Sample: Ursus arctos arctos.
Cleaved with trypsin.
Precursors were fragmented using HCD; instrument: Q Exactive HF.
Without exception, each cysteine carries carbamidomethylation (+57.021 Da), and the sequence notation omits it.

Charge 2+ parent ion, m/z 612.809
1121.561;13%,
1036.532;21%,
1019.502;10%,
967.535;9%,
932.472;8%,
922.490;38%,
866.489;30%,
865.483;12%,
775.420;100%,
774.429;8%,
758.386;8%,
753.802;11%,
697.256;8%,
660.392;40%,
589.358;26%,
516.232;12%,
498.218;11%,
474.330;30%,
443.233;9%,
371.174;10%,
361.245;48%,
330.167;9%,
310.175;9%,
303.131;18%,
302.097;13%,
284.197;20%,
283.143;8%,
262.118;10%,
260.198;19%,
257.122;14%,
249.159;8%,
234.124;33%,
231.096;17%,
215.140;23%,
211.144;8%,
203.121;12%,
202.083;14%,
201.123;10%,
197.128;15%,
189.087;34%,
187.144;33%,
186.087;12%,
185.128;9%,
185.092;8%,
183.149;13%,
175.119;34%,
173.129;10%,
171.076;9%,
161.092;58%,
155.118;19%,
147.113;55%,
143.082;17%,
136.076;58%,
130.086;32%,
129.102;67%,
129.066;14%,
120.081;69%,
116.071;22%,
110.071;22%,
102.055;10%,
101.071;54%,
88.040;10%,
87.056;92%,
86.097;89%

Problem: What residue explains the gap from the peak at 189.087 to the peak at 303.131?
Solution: Taking the difference yields 114.044, in agreement with asparagine (N), residue mass 114.043.

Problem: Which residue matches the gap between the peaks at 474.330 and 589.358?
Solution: Spacing 115.028 -> aspartate (D), residue mass 115.027.

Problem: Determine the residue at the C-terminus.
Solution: That is lysine (K).

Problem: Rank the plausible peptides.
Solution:
1. TSNFN(deam)ADITLK - almost certain

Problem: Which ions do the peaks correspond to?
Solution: 86.097 = imm. L/I; 87.056 = imm. N; 88.040 = imm. D; 120.081 = imm. F; 129.102 = y1-H2O+; 130.086 = y1-NH3+; 147.113 = y1+; 161.092 = a2+; 171.076 = b2-H2O+; 187.144 = IT-CO internal; 189.087 = b2+; 197.128 = IT-H2O internal; 202.083 = SN internal; 215.140 = IT internal; 234.124 = NF-CO internal; 260.198 = y2+; 262.118 = NF internal; 302.097 = N(deam)AD internal; 303.131 = b3+; 330.167 = DIT internal; 361.245 = y3+; 474.330 = y4+; 589.358 = y5+; 660.392 = y6+; 775.420 = y7+; 922.490 = y8+; 1019.502 = y9-NH3+; 1036.532 = y9+

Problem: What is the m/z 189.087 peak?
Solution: m/z 189.087 is b2+: the first 2 residues (TS), charge 1+.